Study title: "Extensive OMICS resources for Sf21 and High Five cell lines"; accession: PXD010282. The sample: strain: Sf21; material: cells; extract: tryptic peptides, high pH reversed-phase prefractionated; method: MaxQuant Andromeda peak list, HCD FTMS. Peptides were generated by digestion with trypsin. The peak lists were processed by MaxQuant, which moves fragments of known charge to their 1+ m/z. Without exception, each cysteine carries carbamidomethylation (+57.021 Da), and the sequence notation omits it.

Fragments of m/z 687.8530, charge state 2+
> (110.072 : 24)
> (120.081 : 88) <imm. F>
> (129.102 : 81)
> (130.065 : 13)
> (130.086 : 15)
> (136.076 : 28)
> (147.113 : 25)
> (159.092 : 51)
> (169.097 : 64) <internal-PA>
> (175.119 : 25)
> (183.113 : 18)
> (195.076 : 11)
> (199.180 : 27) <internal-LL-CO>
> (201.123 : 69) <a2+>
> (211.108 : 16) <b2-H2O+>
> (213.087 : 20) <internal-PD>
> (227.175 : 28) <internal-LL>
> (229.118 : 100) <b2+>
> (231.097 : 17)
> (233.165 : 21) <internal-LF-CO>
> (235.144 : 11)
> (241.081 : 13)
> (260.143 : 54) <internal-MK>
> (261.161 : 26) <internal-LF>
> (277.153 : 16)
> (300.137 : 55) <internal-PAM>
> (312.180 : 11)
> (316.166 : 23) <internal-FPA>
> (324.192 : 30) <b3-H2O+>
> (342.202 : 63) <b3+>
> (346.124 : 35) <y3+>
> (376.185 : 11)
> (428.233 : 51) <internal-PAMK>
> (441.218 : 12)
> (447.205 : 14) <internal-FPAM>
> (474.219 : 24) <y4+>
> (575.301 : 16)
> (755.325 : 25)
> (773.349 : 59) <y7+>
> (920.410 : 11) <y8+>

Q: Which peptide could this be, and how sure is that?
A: EVLLFPAMKPDD (firm, 99%)

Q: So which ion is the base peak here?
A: The m/z 229.118 peak is b2+, meaning the first 2 residues (EV), charge 1+.

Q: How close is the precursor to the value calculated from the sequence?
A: Theory gives m/z 687.8523; the error is then +1.0 ppm.

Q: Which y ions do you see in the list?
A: y3, y4, y7 and y8.